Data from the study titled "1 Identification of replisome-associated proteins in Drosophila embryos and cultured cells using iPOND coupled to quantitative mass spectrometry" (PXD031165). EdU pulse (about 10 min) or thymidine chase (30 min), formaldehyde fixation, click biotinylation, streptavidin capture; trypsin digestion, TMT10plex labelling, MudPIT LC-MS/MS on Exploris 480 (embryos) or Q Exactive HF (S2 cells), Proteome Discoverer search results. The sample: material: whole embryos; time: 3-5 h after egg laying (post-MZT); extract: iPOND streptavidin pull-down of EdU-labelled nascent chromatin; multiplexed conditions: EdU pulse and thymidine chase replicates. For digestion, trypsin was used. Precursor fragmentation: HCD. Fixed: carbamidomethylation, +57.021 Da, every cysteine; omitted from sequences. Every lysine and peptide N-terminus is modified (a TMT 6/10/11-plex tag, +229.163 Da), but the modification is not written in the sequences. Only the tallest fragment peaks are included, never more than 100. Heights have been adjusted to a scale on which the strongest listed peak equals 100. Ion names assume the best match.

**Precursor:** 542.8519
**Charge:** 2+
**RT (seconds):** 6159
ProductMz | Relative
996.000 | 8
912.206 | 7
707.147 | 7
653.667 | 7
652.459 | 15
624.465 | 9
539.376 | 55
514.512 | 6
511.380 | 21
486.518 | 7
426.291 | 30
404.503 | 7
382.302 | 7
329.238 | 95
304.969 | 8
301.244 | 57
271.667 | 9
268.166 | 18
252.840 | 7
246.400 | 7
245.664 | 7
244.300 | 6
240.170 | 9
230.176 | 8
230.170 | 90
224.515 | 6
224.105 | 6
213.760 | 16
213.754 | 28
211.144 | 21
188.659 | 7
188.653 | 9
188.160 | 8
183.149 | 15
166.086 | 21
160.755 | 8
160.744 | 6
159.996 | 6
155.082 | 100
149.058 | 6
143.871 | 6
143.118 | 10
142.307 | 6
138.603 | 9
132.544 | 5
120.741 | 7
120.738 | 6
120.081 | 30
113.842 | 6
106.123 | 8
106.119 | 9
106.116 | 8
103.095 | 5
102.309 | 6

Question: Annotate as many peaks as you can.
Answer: 166.09 [y1 +F], 329.24 [b1 +V], 426.29 [b2 +P], 539.38 [b3 +L], 652.46 [b4 +I], 301.24 [a1], 511.38 [a3], 624.47 [a4], 268.17 [internal-IPG], 120.08 [F immonium], 230.17 [whole tag]

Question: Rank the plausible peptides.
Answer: VPLIPGLF, 0.95

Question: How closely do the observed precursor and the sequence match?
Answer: Calculated m/z 542.8520 implies an error of -0.2 ppm.

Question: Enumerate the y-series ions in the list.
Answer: y1.

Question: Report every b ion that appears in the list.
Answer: b1, b2, b3 and b4.